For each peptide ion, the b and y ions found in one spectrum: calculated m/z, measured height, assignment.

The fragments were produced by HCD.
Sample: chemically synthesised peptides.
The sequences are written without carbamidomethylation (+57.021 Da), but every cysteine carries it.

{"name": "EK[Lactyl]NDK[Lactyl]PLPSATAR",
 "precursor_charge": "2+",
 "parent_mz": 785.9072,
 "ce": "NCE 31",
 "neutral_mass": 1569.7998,
 "peak_list": {"175.119": [364, "y1"], "246.156": [44, "y2"], "301.666": [19, "y6++"], "330.166": [168, "b2"], "347.204": [24, "y3"], "358.208": [5, "y7++"], "418.241": [27, "y4"], "444.209": [50, "b3"], "505.273": [19, "y5"], "506.793": [35, "y9++"], "559.236": [57, "b4"], "602.326": [437, "y6"], "621.328": [29, "y11++"], "663.333": [5, "b11++"], "715.410": [27, "y7"], "759.352": [25, "b5"], "812.462": [999, "y8"], "1012.579": [154, "y9"], "1127.605": [92, "y10"], "1153.573": [10, "b9"], "1241.648": [151, "y11"]}}

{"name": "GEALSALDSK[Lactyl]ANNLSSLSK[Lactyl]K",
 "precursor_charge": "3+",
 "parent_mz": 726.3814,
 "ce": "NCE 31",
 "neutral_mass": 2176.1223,
 "peak_list": {"147.113": [244, "y1"], "187.071": [999, "b2"], "258.108": [792, "b3"], "347.229": [130, "y2"], "371.193": [252, "b4"], "417.750": [37, "y7++"], "434.261": [248, "y3"], "458.225": [101, "b5"], "529.262": [164, "b6"], "547.345": [30, "y4"], "567.312": [12, "y10++"], "634.377": [149, "y5"], "721.409": [545, "y6"], "757.373": [11, "b8"], "772.384": [29, "b15++"], "834.493": [128, "y7"], "948.536": [59, "y8"], "960.518": [67, "y17++"], "1060.558": [377, "y19++"], "1062.579": [183, "y9"], "1115.558": [44, "b11"], "1133.616": [22, "y10"], "1333.732": [11, "y11"], "1343.644": [11, "b13"], "1535.791": [22, "y13"]}}

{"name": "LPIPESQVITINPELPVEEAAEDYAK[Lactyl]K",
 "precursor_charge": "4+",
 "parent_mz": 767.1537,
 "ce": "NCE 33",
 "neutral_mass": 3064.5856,
 "peak_list": {"147.113": [277, "y1"], "211.144": [452, "b2"], "324.228": [146, "b3"], "347.229": [610, "y2"], "413.203": [71, "y6++"], "418.266": [402, "y3"], "550.324": [79, "b5"], "555.274": [212, "y14+++"], "581.329": [424, "y4"], "696.356": [643, "y5"], "711.343": [205, "y12++"], "765.414": [553, "b7"], "767.885": [336, "y13++"], "825.399": [749, "y6"], "864.483": [999, "b8"], "880.933": [119, "y15++"], "882.445": [703, "y23+++"], "896.436": [815, "y7"], "967.473": [484, "y8"], "977.567": [403, "b9"], "1078.614": [289, "b10"], "1096.516": [282, "y9"], "1191.698": [167, "b11"], "1225.558": [378, "y10"], "1305.741": [160, "b12"], "1324.627": [111, "y11"], "1421.679": [727, "y12"], "1534.764": [104, "y13"]}}

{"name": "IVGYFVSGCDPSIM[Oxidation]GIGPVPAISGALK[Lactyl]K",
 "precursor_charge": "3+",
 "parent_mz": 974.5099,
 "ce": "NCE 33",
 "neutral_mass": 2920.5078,
 "peak_list": {"147.113": [252, "y1"], "213.160": [448, "b2"], "270.181": [401, "b3"], "347.229": [387, "y2"], "433.245": [91, "b4"], "460.313": [92, "y3"], "580.313": [118, "b5"], "588.372": [132, "y5"], "675.404": [321, "y6"], "788.488": [124, "y7"], "956.578": [533, "y9"], "1152.699": [171, "y11"], "1209.720": [999, "y12"], "1379.826": [101, "y14"]}}

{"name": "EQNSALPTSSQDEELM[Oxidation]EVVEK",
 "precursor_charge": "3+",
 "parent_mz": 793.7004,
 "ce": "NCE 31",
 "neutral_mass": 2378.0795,
 "peak_list": {"147.113": [879, "y1"], "258.108": [241, "b2"], "276.155": [345, "y2"], "302.171": [37, "y5++"], "372.151": [160, "b3"], "375.224": [266, "y3"], "432.231": [143, "y7++"], "474.292": [277, "y4"], "530.221": [142, "b5"], "561.273": [999, "y9++"], "603.335": [126, "y5"], "643.305": [355, "b6"], "682.816": [55, "y11++"], "726.332": [32, "y12++"], "740.357": [7, "b7"], "750.370": [124, "y6"], "769.848": [119, "y13++"], "820.372": [36, "y14++"], "863.454": [251, "y7"], "868.898": [95, "y15++"], "925.440": [79, "y16++"], "992.497": [202, "y8"], "1004.475": [32, "y18++"], "1015.469": [26, "b10"], "1061.496": [59, "y19++"], "1121.539": [138, "y9"], "1236.566": [224, "y10"], "1364.625": [20, "y11"], "1451.657": [11, "y12"], "1516.640": [16, "b14"], "1736.789": [41, "y15"]}}

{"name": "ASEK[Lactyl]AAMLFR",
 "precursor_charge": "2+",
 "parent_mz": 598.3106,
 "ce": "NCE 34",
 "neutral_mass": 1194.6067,
 "peak_list": {"159.076": [79, "b2"], "175.119": [354, "y1"], "288.119": [28, "b3"], "322.187": [144, "y2"], "381.179": [30, "b7++"], "435.271": [126, "y3"], "488.235": [65, "b4"], "566.312": [278, "y4"], "637.349": [617, "y5"], "708.386": [999, "y6"], "908.502": [432, "y7"], "1037.545": [147, "y8"]}}

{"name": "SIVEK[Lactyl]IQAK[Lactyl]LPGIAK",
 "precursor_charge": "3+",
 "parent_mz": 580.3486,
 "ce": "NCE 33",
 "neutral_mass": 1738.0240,
 "peak_list": {"147.113": [52, "y1"], "201.123": [382, "b2"], "218.150": [141, "y2"], "243.158": [50, "y5++"], "299.700": [12, "y6++"], "300.192": [67, "b3"], "331.234": [42, "y3"], "388.255": [68, "y4"], "399.758": [13, "y7++"], "429.234": [456, "b4"], "485.308": [999, "y5"], "555.848": [8, "y10++"], "598.392": [309, "y6"], "629.350": [111, "b5"], "655.906": [12, "y11++"], "742.435": [56, "b6"], "798.508": [170, "y7"], "869.545": [306, "y8"], "941.530": [71, "b8"], "997.604": [222, "y9"], "1110.688": [122, "y10"], "1141.646": [10, "b9"], "1310.804": [18, "y11"]}}

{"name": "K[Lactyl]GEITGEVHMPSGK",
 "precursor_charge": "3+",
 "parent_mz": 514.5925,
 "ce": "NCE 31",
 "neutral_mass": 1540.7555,
 "peak_list": {"147.113": [999, "y1"], "204.134": [106, "y2"], "258.145": [287, "b2"], "291.166": [6, "y3"], "328.663": [183, "y6++"], "378.197": [209, "y7++"], "387.187": [425, "b3"], "388.219": [292, "y4"], "443.729": [49, "b8++"], "500.271": [56, "b4"], "519.260": [107, "y5"], "521.753": [124, "y10++"], "578.295": [21, "y11++"], "642.816": [20, "y12++"], "656.318": [154, "y6"], "787.383": [31, "b7"], "884.429": [37, "y8"], "941.451": [63, "y9"], "1042.499": [74, "y10"]}}

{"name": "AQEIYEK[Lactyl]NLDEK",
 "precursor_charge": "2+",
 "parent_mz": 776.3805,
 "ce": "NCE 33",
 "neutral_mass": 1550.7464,
 "peak_list": {"147.113": [157, "y1"], "200.103": [18, "b2"], "276.155": [227, "y2"], "391.182": [259, "y3"], "442.230": [67, "b4"], "504.266": [78, "y4"], "605.293": [94, "b5"], "618.309": [999, "y5"], "734.336": [42, "b6"]}}

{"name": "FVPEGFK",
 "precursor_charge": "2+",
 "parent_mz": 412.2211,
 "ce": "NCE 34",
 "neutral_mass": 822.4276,
 "peak_list": {"147.113": [340, "y1"], "247.144": [129, "b2"], "289.153": [245, "y5++"], "294.181": [121, "y2"], "351.203": [547, "y3"], "480.245": [310, "y4"], "577.298": [999, "y5"]}}

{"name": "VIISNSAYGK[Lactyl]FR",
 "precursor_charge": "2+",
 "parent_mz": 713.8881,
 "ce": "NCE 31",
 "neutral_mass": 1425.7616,
 "peak_list": {"175.119": [182, "y1"], "213.160": [999, "b2"], "322.187": [123, "y2"], "326.244": [77, "b3"], "407.216": [7, "y6++"], "413.276": [24, "b4"], "507.754": [6, "y8++"], "522.303": [44, "y3"], "551.270": [15, "y9++"], "579.325": [291, "y4"], "607.812": [28, "y10++"], "614.351": [7, "b6"], "742.388": [234, "y5"], "813.425": [267, "y6"], "900.457": [237, "y7"], "905.473": [21, "b9"], "1014.500": [304, "y8"], "1101.532": [690, "y9"], "1214.616": [497, "y10"], "1327.700": [8, "y11"]}}

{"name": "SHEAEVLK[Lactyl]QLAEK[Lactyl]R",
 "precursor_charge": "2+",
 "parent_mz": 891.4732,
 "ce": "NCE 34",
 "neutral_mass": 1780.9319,
 "peak_list": {"175.119": [227, "y1"], "225.098": [999, "b2"], "354.141": [523, "b3"], "375.235": [202, "y2"], "425.178": [194, "b4"], "504.278": [68, "y3"], "554.221": [345, "b5"], "575.315": [169, "y4"], "653.289": [264, "b6"], "688.399": [137, "y5"], "766.373": [132, "b7"], "804.417": [14, "b13++"], "816.457": [212, "y6"], "847.957": [52, "y13++"], "966.489": [96, "b8"], "1016.573": [419, "y7"], "1094.548": [57, "b9"], "1129.658": [483, "y8"], "1207.632": [14, "b10"], "1228.726": [352, "y9"], "1278.669": [20, "b11"], "1357.769": [269, "y10"], "1407.711": [14, "b12"], "1428.806": [441, "y11"], "1557.848": [442, "y12"]}}

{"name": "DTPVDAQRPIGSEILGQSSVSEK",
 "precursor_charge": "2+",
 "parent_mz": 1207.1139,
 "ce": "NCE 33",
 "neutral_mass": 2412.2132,
 "peak_list": {"147.113": [341, "y1"], "217.082": [134, "b2"], "276.155": [158, "y2"], "363.187": [999, "y3"], "462.256": [441, "y4"], "549.288": [422, "y5"], "575.796": [163, "b11++"], "632.325": [171, "y12++"], "636.320": [586, "y6"], "683.833": [131, "b13++"], "727.326": [111, "b7"], "764.378": [148, "y7"], "821.400": [607, "y8"], "883.427": [513, "b8"], "934.484": [340, "y9"], "943.503": [766, "y18++"], "1047.568": [174, "y10"], "1093.564": [277, "b10"], "1099.077": [498, "y21++"], "1149.600": [489, "y22++"], "1150.585": [185, "b11"], "1366.660": [457, "b13"], "1479.744": [378, "b14"], "1530.801": [267, "y15"], "1592.828": [398, "b15"], "1649.849": [224, "b16"]}}

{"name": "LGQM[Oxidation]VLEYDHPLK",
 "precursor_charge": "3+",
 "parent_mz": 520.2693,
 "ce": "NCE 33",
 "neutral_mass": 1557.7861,
 "peak_list": {"147.113": [439, "y1"], "171.113": [272, "b2"], "247.658": [105, "y4++"], "260.197": [116, "y2"], "299.171": [269, "b3"], "305.171": [17, "y5++"], "357.250": [988, "y3"], "386.703": [115, "y6++"], "446.207": [408, "b4"], "451.224": [37, "y7++"], "494.309": [490, "y4"], "507.766": [161, "y8++"], "545.275": [358, "b5"], "557.301": [60, "y9++"], "609.336": [300, "y5"], "630.818": [112, "y10++"], "658.359": [64, "b6"], "723.358": [96, "y12++"], "772.399": [747, "y6"], "787.402": [28, "b7"], "901.441": [999, "y7"], "950.465": [32, "b8"], "1014.525": [741, "y8"], "1113.594": [303, "y9"], "1260.629": [86, "y10"]}}